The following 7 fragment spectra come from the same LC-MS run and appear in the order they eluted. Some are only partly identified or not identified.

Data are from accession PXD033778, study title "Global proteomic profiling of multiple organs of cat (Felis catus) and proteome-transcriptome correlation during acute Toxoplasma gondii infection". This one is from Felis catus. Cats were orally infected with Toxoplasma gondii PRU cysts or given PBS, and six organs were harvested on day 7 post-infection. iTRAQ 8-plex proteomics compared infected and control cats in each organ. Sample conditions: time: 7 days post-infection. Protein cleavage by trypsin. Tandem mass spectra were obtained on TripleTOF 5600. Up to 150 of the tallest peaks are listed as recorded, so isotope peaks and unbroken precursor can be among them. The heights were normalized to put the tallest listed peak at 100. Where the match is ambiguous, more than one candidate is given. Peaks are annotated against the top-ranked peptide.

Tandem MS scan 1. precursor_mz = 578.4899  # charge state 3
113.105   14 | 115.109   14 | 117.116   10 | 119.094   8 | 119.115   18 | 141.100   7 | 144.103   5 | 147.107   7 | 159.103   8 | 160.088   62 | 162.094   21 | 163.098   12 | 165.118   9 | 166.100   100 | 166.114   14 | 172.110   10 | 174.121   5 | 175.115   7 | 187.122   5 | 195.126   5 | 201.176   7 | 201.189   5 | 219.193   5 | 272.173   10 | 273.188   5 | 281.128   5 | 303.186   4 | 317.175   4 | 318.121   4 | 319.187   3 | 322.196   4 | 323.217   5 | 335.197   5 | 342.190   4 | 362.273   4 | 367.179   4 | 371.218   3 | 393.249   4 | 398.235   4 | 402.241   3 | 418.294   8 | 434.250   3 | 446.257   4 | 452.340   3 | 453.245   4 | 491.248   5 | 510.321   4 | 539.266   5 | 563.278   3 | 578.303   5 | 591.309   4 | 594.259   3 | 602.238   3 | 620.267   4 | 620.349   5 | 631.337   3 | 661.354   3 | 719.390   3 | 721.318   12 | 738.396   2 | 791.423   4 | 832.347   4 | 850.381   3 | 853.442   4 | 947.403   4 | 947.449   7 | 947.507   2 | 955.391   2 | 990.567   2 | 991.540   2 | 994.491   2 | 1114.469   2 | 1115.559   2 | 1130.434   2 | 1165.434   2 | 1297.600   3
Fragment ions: none made
Putative peptide: none found

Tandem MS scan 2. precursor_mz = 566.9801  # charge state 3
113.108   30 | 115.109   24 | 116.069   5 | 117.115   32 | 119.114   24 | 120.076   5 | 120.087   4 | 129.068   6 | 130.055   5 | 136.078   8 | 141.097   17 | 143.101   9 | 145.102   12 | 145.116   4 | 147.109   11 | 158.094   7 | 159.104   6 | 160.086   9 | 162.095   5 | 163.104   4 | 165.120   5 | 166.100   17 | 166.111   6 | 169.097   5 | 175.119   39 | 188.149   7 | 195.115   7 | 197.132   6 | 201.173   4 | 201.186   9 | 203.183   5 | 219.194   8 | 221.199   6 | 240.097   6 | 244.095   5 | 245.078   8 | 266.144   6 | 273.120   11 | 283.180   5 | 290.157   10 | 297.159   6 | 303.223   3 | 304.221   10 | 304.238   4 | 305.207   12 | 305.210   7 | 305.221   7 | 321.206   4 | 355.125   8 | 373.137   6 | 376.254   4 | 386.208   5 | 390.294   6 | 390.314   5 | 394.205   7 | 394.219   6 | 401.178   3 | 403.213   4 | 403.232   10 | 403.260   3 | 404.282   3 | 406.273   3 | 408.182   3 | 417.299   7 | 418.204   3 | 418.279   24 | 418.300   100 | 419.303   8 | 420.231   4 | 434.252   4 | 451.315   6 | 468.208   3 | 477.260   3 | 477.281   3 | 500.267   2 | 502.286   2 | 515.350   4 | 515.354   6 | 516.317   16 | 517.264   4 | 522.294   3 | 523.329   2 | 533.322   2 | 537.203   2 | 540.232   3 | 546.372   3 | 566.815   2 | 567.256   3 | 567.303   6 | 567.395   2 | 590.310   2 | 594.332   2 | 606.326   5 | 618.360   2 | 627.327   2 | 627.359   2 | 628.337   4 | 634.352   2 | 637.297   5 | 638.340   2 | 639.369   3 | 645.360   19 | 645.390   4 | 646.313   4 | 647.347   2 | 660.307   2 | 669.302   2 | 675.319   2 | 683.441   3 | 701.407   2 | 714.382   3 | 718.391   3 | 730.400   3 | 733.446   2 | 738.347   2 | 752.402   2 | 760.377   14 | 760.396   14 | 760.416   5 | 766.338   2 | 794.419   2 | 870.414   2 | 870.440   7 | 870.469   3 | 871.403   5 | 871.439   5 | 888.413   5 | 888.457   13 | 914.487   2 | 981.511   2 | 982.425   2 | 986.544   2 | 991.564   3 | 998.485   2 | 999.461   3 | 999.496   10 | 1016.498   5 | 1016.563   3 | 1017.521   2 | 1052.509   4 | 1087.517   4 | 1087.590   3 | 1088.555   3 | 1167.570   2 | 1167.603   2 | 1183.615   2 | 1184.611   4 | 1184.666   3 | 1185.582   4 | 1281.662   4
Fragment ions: 175.119 y1 +R, 403.232 y3 +ID, 516.317 y4 +I, 645.360 y5 +E, 760.377 y6 +D, 888.457 y7 +Q, 1016.498 y8 +Q, 1087.517 y9 +A, 1184.611 y10 +P, 1281.662 y11 +P, 418.300 b1 +[+304.2054]-L, 515.350 b2 +P, 683.441 b4 +PA, 1183.615 b8, 158.094 y1-NH3, 273.120 y2-NH3, 386.208 y3-NH3, 627.359 y5-H2O, 628.337 y5-NH3, 870.440 y7-H2O, 871.403 y7-NH3, 998.485 y8-H2O, 999.461 y8-NH3, 1167.570 y10-NH3, 297.159 int. PAQ, 355.125 int. QDE-H2O, 373.137 int. QDE, 637.297 int. PPAQQD, 113.108 tag reporter, 115.109 tag reporter, 117.115 tag reporter, 119.114 tag reporter, 419.303 b1 isotope, 871.439 y7-H2O isotope
Putative peptide: [+304.2054]-LPPAQQDEIIDR
Probability correct: 99%
Modified residues: an iTRAQ 8-plex tag on the N-terminus
Calculated monoisotopic mass: 1697.9255 Da
Bonds covered: 10 of 11
Species: Felis catus

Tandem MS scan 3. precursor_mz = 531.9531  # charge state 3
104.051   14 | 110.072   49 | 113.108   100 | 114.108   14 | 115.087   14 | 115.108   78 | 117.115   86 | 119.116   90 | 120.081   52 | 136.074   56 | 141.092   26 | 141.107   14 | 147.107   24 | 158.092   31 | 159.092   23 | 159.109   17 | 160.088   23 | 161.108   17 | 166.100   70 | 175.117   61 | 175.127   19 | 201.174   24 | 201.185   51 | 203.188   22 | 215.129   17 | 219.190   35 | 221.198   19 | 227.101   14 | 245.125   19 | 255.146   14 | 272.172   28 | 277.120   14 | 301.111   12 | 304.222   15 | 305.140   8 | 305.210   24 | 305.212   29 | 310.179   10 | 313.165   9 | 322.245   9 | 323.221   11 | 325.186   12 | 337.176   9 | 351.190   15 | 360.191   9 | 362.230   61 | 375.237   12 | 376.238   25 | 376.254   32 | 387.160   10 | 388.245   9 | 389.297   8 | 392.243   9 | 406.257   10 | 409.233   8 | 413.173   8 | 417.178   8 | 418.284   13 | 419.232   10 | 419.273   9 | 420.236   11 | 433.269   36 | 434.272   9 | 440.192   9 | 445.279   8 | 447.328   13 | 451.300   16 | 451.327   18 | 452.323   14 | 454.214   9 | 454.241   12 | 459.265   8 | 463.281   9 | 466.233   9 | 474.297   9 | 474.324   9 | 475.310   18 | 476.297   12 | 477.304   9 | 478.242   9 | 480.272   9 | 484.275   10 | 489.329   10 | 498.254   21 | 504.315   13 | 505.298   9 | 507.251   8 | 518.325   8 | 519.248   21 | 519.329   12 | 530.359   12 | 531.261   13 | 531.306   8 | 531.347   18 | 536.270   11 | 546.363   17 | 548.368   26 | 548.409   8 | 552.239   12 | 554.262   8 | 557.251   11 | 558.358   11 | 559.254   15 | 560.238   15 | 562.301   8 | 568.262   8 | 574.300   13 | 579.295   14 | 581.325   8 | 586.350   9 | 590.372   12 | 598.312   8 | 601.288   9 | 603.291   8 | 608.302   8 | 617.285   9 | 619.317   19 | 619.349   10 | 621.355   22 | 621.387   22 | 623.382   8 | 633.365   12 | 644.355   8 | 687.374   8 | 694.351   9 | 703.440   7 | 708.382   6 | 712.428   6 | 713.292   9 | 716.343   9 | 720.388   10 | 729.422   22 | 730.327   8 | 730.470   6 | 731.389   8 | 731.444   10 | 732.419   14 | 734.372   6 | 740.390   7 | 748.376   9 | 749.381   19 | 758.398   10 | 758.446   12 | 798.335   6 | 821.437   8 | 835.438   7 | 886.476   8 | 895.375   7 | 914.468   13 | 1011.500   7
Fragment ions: none made
Putative peptide: unassigned

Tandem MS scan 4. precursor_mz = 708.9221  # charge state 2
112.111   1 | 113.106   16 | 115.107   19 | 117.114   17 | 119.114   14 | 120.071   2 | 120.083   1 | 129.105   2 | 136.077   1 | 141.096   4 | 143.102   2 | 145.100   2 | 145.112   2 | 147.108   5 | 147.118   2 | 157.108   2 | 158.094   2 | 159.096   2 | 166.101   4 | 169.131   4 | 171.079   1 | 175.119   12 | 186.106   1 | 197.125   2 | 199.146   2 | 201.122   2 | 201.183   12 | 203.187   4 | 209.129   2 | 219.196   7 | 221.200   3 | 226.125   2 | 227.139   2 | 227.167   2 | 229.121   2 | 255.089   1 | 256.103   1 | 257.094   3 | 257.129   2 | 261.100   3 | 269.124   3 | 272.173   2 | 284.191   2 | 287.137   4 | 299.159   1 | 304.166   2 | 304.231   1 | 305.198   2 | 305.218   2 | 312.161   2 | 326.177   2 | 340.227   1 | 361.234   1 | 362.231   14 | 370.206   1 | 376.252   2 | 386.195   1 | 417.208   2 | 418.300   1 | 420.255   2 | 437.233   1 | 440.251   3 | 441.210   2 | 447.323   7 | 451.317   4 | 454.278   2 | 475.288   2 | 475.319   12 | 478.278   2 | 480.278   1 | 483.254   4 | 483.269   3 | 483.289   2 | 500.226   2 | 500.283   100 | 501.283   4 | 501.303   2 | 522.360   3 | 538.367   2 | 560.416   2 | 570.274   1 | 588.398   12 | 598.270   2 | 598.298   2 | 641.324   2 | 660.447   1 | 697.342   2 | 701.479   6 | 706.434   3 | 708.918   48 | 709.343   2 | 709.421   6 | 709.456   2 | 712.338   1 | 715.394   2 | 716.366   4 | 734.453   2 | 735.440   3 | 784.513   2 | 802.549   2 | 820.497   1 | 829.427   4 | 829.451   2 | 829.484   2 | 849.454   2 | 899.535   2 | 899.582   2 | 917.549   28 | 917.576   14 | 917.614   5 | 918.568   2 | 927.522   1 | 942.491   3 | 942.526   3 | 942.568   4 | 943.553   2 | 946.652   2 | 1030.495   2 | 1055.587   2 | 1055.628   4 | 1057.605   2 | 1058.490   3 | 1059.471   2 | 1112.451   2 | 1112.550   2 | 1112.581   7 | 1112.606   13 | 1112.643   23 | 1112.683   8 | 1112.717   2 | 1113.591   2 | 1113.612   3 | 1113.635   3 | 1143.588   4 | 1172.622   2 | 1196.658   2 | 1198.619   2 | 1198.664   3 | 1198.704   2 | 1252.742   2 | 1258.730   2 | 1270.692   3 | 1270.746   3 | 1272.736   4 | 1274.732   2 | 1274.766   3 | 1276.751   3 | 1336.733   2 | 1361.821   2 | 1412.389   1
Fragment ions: none made
Putative peptide: unidentified

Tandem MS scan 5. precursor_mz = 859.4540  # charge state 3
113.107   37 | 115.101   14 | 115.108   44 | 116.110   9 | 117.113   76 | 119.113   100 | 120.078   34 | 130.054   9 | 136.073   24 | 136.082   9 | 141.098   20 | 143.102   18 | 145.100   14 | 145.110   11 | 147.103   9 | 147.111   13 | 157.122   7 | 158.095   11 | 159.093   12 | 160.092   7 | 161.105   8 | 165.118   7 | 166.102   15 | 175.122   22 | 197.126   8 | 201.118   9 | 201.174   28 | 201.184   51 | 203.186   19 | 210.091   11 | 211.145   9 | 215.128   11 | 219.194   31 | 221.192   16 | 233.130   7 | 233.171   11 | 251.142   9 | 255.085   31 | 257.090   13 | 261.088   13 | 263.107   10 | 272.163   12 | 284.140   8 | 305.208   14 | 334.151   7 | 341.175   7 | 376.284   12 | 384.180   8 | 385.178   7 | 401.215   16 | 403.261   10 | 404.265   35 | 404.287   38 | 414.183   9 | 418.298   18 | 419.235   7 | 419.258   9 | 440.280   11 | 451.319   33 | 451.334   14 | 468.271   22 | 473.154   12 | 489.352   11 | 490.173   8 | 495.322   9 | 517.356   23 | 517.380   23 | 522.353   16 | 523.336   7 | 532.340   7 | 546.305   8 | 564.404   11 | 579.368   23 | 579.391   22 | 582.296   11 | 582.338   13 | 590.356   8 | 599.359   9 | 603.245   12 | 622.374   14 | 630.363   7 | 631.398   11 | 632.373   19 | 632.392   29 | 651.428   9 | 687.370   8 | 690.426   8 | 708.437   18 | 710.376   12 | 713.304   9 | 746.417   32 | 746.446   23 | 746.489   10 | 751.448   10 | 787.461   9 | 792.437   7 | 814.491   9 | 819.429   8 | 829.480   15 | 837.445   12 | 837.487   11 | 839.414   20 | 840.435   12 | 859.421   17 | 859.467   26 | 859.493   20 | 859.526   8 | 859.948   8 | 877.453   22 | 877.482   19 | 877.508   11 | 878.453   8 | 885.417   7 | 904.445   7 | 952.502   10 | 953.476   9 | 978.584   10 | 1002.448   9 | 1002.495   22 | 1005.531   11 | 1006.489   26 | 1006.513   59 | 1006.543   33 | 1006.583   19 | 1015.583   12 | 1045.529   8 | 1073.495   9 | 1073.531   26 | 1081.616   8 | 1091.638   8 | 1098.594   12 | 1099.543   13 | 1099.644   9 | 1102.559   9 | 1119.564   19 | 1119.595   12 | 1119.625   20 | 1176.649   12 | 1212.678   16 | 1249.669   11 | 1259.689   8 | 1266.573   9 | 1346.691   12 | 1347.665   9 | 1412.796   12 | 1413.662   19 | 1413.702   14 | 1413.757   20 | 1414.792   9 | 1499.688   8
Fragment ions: none made
Putative peptide: no confident match

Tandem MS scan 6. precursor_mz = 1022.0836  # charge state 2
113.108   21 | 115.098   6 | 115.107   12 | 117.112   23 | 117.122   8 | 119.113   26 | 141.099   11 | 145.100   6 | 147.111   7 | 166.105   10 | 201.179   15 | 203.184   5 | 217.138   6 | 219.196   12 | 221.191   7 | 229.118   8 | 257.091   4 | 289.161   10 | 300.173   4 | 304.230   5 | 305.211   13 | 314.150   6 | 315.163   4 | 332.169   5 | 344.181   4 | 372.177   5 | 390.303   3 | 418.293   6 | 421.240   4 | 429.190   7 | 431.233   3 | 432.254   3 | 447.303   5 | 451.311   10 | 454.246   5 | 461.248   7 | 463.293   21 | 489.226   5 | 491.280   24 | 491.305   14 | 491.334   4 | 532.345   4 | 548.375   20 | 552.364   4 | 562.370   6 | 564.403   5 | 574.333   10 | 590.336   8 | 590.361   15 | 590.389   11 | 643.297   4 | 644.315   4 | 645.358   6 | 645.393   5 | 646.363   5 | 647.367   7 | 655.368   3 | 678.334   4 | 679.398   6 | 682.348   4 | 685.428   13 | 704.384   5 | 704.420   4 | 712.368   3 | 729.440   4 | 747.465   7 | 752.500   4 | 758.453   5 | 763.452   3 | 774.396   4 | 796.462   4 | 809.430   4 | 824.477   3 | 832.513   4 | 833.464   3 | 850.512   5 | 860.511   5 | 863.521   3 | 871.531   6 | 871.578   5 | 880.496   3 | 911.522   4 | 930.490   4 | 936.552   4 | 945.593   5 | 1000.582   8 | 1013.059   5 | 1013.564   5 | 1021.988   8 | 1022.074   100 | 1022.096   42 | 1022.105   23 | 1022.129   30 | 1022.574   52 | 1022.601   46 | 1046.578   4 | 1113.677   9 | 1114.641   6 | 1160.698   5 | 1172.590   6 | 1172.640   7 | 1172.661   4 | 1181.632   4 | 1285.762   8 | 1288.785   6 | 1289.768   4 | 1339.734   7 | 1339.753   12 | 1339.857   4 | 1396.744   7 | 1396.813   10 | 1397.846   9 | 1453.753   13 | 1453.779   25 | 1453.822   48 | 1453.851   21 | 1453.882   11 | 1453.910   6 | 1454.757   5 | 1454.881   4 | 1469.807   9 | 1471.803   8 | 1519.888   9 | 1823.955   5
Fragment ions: 289.161 y3 +GGR, 461.248 y5 +AT, 574.333 y6 +I, 645.358 y7 +A, 758.453 y8 +I, 871.531 y9 +L, 1000.582 y10 +E, 1113.677 y11 +I, 1339.753 y13 +PE, 1453.822 y15 +GG, 590.361 b2 +[+304.2054]-WV, 930.490 b6, 1172.640 b8 +IE, 1469.807 b11 +LIA, 463.293 a1, 562.370 a2, 1013.059 parent-H2O++, 372.177 int. EIE, 305.211 cleaved tag, 113.108 tag reporter, 115.107 tag reporter, 117.112 tag reporter, 117.122 tag reporter, 119.113 tag reporter, 646.363 y7 isotope, 1013.564 parent-H2O++ isotope
Putative peptide: [+304.2054]-WVGGPEIELIAIATGGR
Probability correct: 99%
Modified residues: an iTRAQ 8-plex tag on the N-terminus
Calculated monoisotopic mass: 2042.1467 Da
Bonds covered: 10 of 16

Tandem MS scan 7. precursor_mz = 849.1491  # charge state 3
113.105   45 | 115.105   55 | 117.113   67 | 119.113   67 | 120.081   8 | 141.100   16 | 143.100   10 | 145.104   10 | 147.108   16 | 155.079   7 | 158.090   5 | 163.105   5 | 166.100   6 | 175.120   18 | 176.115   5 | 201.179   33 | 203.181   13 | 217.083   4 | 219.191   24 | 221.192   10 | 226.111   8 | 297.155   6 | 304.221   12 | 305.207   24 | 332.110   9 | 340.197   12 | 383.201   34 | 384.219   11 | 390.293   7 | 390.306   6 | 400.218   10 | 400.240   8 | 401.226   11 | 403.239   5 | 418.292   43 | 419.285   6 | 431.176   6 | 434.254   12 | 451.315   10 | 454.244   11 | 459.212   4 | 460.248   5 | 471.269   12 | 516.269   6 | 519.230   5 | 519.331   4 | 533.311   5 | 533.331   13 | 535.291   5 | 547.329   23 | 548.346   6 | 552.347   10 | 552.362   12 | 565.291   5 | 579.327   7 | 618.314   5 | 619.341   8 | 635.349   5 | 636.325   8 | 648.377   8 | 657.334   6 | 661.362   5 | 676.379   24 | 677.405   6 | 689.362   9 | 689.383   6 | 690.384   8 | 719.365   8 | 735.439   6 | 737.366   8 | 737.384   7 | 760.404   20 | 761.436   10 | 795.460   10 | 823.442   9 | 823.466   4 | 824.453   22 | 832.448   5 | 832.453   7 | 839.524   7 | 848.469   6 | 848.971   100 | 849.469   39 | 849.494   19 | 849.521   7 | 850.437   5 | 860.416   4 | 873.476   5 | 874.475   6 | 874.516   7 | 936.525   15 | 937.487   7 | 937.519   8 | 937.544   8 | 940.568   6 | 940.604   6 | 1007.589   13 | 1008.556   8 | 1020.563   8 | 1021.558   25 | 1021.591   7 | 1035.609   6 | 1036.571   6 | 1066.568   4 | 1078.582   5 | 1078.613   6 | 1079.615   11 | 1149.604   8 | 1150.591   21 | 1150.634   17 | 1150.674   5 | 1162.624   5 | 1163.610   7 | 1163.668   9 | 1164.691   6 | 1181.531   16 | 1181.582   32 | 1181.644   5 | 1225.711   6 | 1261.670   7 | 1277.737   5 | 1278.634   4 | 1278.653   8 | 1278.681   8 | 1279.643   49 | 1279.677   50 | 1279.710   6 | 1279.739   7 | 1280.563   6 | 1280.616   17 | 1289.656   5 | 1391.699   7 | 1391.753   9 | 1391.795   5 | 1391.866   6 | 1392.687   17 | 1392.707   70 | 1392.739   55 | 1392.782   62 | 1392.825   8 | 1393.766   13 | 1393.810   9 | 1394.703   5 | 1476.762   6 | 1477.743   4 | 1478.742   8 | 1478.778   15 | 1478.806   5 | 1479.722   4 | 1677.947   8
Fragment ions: 451.315 y1 +K[+304.2054], 552.362 y2 +T, 839.524 y5 +SSL, 940.568 y6 +T, 434.254 b1 +[+304.2054]-E, 565.291 b2 +M, 636.325 b3 +A, 737.384 b4 +T, 937.487 b6 +IS, 1181.582 b8 +ED, 1280.616 b9 +V, 735.439 y4-NH3, 1677.947 y13-H2O, 618.314 b3-H2O, 719.365 b4-H2O, 832.453 b5-H2O, 113.105 tag reporter, 115.105 tag reporter, 117.113 tag reporter, 119.113 tag reporter
Putative peptide: [+304.2054]-EMATISEDVIIVTSSLTK[+304.2054]
Probability correct: 90%
Modified residues: an iTRAQ 8-plex tag on the N-terminus and an iTRAQ 8-plex tag on K18
Calculated monoisotopic mass: 2544.4182 Da
Bonds covered: 11 of 17
Species: Felis catus